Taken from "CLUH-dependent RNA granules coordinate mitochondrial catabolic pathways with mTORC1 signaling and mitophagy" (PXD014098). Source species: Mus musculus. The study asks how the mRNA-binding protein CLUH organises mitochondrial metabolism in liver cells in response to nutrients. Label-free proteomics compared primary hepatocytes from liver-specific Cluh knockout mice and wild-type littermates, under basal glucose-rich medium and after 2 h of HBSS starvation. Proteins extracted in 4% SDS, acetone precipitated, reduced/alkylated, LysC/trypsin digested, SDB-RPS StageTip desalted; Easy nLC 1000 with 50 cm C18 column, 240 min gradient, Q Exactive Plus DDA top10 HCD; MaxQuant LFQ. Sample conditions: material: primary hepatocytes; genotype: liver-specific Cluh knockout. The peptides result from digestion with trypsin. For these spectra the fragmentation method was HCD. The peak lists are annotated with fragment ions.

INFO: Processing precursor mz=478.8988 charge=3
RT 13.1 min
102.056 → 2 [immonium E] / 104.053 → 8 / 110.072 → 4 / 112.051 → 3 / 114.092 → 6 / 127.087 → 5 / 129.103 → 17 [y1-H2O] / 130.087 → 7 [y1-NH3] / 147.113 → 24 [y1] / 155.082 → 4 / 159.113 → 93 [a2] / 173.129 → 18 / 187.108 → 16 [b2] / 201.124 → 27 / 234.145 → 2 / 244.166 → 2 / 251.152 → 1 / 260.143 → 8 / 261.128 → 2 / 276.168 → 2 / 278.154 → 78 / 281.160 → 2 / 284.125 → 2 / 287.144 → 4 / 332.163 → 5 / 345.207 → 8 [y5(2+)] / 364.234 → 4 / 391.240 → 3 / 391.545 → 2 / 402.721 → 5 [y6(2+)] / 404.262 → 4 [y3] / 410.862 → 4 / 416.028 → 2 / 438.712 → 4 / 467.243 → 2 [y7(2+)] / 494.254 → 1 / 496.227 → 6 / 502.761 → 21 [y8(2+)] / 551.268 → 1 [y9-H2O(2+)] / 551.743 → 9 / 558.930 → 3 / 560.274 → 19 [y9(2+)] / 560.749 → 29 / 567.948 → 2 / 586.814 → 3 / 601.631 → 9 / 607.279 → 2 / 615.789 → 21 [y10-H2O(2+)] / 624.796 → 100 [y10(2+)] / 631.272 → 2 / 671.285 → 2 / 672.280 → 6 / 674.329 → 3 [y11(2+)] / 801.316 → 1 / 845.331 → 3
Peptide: SVEDAEDRETRK
Reliability: firm
Next best: none in contention
PTMs: none
Molecular formula: C56H95N19O25
Intensity explained: 56%
Bonds covered: 9 of 11
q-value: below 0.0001
From protein: Signal peptide peptidase-like 2A (Sppl2a, Q9JJF9)
Protein positions: 203-214
Neutral mass: 1433.675 Da